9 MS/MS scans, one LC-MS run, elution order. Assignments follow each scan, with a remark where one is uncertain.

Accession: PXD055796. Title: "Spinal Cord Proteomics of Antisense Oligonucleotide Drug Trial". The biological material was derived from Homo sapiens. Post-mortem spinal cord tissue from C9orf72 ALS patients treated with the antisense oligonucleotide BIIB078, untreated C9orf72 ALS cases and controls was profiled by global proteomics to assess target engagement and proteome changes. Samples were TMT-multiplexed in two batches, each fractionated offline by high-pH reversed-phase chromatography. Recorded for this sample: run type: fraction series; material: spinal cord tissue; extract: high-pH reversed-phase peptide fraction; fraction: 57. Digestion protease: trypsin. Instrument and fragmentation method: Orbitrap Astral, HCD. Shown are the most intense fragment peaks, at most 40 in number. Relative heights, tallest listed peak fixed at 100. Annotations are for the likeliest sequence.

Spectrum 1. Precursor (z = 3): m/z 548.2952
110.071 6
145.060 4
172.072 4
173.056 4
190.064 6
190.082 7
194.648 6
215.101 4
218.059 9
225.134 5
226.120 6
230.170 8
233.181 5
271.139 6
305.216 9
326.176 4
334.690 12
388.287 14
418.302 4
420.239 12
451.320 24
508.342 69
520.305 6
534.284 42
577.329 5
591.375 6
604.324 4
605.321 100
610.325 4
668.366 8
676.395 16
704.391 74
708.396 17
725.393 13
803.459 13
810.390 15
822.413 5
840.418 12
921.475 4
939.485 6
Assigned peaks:
145.060,internal GN(+0.98)-CO
173.056,internal GN(+0.98)
190.064,internal GC(+57.02)-CO
215.101,internal VD
218.059,internal GC(+57.02)
305.216,tag ion
326.176,y3-NH3++
334.690,y3++
451.320,y1
508.342,y2
534.284,b3
577.329,a4
605.321,b4
668.366,y3
676.395,a5
704.391,b5
725.393,y4
803.459,b6
822.413,y5-H2O
840.418,y5
921.475,y6-H2O
939.485,y6
Best hit: (+304.21)-GGN(+0.98)AVVDGC(+57.02)GK(+304.21) (weak)

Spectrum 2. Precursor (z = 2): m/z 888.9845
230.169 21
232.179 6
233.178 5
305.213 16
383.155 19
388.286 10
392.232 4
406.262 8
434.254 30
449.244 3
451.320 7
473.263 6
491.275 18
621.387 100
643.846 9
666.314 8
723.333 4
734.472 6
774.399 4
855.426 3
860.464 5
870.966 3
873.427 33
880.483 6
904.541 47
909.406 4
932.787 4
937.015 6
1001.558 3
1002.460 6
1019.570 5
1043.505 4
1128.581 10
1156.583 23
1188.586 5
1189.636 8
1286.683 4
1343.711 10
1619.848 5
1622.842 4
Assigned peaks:
305.213,tag ion
383.155,internal PP(+15.99)GD
406.262,a1
434.254,b1
451.320,y1
473.263,b2-H2O
491.275,b2
621.387,y3
643.846,y10++
734.472,y4
855.426,b6-H2O
873.427,b6
880.483,p-NH3++
904.541,y6
1001.558,y7-H2O
1019.570,y7
1043.505,b8
1128.581,a9
1156.583,b9
1189.636,y9
1286.683,y10
1343.711,y11
Best hit: (+304.21)-EGPP(+15.99)GDP(+15.99)GLP(+15.99)GK(+304.21) (moderate)

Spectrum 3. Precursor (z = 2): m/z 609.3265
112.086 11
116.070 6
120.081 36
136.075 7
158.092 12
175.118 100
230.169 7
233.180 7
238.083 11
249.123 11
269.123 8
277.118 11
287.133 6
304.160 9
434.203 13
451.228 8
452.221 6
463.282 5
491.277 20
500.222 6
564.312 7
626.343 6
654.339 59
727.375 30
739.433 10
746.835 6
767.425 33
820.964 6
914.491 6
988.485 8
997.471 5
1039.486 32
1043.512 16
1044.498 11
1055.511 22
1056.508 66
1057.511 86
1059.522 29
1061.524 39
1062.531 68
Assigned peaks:
112.086,imm. R-NH3
120.081,imm. F
136.075,imm. Y
158.092,y1-NH3
175.118,y1
249.123,internal FE-CO
277.118,internal FE
287.133,y2-NH3
304.160,y2
434.203,y3-NH3
451.228,y3
463.282,a2
491.277,b2
564.312,y4
626.343,a3
654.339,b3
727.375,y5
739.433,a4
767.425,b4
914.491,b5
Best hit: (+304.21)-GEYIFER (strong)

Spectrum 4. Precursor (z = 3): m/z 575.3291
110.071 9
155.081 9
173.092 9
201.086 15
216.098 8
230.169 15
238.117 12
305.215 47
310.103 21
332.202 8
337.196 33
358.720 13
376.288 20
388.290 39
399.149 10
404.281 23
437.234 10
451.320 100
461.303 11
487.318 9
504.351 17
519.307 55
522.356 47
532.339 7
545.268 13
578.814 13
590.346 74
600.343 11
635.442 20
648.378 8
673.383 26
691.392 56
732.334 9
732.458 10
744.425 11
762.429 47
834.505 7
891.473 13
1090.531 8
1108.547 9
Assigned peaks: no ion series assigned
Best hit: unidentified

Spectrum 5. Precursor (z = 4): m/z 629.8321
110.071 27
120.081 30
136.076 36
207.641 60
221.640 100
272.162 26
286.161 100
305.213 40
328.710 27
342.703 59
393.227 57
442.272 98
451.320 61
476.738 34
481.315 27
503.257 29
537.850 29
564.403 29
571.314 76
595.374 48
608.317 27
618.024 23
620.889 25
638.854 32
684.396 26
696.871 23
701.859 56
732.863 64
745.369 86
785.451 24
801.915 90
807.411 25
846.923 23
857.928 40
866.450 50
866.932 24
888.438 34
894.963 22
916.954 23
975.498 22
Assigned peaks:
110.071,imm. H
221.640,b1++
286.161,b2++
305.213,tag ion
342.703,b3++
393.227,b4++
442.272,b1
451.320,y1
571.314,b2
595.374,y3
684.396,b3
701.859,y10++
732.863,b10++
745.369,y11++
785.451,b4
801.915,y12++
846.923,b12++
857.928,y13-NH3++
888.438,b13-H2O++
916.954,y14++
Best hit: (+304.21)-HELTEISNVDVETQSGK(+304.21) + a sodium ion in place of a proton (+21.982 Da) (site open) (strong)

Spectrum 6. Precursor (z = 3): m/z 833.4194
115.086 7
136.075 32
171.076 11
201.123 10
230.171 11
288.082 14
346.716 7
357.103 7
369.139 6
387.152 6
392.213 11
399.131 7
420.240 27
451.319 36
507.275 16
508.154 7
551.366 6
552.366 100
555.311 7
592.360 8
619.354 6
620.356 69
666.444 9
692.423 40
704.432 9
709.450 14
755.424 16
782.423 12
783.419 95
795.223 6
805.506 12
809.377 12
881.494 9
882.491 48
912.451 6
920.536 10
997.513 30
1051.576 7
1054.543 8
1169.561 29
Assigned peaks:
136.075,imm. Y
201.123,internal SL
288.082,internal DGD
387.152,internal VDGD
420.240,b1
451.319,y1
507.275,b2
508.154,internal DC(+57.02)TM
552.366,y2
592.360,a3
620.356,b3
755.424,a4
783.419,b4
882.491,b5
997.513,b6
1054.543,b7
1169.561,b8
Best hit: (+304.21)-DSLYVDGDC(+57.02)TMDIRTK(+304.21) selected as M+1 (strong)

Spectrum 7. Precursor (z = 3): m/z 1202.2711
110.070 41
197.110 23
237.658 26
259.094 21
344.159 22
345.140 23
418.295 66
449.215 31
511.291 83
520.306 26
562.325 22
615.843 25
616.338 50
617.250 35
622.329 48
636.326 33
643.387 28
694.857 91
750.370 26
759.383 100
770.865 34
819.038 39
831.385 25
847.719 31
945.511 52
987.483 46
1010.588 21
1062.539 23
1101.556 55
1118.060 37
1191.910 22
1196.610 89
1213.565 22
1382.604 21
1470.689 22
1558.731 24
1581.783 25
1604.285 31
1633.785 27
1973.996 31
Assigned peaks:
110.070,imm. H
345.140,internal GSAE
418.295,b1
511.291,b7-H2O++
520.306,b7++
643.387,y6
694.857,b10++
750.370,b11-H2O++
759.383,b11++
945.511,y10
1558.731,y17-H2O
1633.785,y18
Best hit: (+304.21)-LPHNATTGYEELLPEGGSAEATDGSGTLQGGLR selected as M+2 (weak)

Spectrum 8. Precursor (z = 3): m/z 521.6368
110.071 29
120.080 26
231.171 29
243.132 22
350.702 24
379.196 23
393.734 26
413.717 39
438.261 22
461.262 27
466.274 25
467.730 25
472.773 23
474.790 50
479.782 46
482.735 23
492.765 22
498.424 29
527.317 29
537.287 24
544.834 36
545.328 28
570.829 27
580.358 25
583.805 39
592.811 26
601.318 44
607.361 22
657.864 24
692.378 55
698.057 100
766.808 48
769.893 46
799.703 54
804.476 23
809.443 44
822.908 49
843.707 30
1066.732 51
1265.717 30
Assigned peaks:
231.171,y2
393.734,b4-H2O++
438.261,b5++
479.782,b6-H2O++
545.328,b7++
657.864,b9-H2O++
804.476,b4
Best hit: EK(+304.21)LEATINELV (weak)

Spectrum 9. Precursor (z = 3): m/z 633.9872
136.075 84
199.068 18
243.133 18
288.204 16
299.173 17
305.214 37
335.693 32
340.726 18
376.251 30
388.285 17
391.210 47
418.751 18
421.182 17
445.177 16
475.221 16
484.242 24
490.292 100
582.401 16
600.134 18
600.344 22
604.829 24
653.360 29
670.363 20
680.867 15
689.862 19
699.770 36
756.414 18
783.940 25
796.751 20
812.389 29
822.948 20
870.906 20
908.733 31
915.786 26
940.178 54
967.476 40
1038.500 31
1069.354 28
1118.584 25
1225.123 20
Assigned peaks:
136.075,imm. Y
243.133,y2-H2O
299.173,internal LAN
305.214,tag ion
376.251,b1
421.182,y3
490.292,b2
653.360,b3
967.476,b6
Best hit: (+304.21)-ANYQADLANITC(+57.02)EI (moderate)